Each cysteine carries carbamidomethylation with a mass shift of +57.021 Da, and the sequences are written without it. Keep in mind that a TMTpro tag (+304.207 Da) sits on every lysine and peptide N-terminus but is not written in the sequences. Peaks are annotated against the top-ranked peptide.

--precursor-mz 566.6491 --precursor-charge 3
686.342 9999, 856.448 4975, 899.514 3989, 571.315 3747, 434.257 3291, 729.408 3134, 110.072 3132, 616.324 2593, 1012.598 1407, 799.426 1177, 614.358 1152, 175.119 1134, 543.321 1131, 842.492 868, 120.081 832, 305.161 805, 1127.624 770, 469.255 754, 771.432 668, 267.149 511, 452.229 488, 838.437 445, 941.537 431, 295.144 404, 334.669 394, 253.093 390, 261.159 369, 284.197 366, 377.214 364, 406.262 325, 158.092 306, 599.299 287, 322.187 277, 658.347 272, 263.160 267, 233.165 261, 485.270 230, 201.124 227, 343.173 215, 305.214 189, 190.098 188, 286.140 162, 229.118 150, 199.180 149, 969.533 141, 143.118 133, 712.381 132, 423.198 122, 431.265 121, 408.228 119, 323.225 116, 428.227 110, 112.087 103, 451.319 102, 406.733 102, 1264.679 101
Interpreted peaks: y1 +R 175.119, y2 +F 322.187, y3 +F 469.255, y4 +F 616.324, y5 +I 729.408, y6 +I 842.492, y7 +G 899.514, y8 +L 1012.598, y9 +D 1127.624, y10 +H 1264.679, b1 +E 434.257, b2 +H 571.315, b3 +D 686.342, b4 +L 799.426, b5 +G 856.448, b6 +I 969.533, b6²⁺ 485.270, y1-NH3 158.092, y2-NH3 305.161, y3-NH3 452.229, y4-NH3 599.299, y5-NH3 712.381, b3-H2O²⁺ 334.669, b5-H2O 838.437, a1 406.262, a2 543.321, a3 658.347, a4 771.432, a6 941.537, internal DL-CO 201.124, internal DL 229.118, internal IF-CO 233.165, internal HD 253.093, internal IF 261.159, internal FF-CO 267.149, internal LGI 284.197, internal DLG 286.140, internal FF 295.144, internal IFF 408.228, internal HDLG 423.198, internal GIIF 431.265, immonium H 110.072, immonium R-NH3 112.087, immonium F 120.081, intact tag 305.214
Candidates, best first: {"EHDLGIIFFFR": "99%"}
Modifications: only the fixed ones
Mass error: -0.4 ppm
Protein's organism: Python bivittatus

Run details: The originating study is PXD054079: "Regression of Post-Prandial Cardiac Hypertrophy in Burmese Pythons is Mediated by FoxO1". The sample derives from Python bivittatus. Sample conditions: material: heart ventricle tissue; mixed: pooled feeding timepoints (TMT multiplex). The digest was prepared with trypsin. Data were collected on Q Exactive HF-X. Fragment m/z values are singly charged equivalents where a charge could be assigned, and as recorded otherwise.